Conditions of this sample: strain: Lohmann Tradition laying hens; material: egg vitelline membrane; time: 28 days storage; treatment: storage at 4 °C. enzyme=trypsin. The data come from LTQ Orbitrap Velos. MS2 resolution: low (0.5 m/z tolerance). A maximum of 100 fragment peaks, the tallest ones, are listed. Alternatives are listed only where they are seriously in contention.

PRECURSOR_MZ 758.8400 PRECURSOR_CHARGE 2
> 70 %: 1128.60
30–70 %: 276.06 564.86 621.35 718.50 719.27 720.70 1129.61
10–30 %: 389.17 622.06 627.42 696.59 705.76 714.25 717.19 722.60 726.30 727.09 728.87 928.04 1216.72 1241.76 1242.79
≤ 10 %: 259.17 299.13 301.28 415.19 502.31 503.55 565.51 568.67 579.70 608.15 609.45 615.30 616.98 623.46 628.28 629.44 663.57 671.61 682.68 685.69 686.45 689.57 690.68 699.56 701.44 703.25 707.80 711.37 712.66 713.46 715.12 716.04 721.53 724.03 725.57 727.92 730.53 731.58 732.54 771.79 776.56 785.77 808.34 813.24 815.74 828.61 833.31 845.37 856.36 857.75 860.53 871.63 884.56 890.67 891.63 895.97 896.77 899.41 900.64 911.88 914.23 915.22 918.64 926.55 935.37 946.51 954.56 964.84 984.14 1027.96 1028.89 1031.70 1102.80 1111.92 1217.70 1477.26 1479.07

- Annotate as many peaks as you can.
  {"259.17": "b2-NH3", "276.06": "b2", "301.28": "y3", "389.17": "b3", "415.19": "y4", "564.86": "y10²⁺", "609.45": "y6-H2O", "621.35": "y11²⁺", "627.42": "y6", "628.28": "y6 13C", "871.63": "y8", "890.67": "b7", "891.63": "b7 13C", "1128.60": "y10", "1129.61": "y10 13C", "1216.72": "b10", "1217.70": "b10 13C", "1241.76": "y11", "1242.79": "y11 13C"}

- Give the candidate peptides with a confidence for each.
  #1 FQLPC(+57.02)EDPDNPGK (near certain, 99%)

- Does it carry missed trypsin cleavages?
  No.

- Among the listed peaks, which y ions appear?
  y3, y4, y6, y8, y10 and y11.

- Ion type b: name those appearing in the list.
  b2, b3, b7 and b10.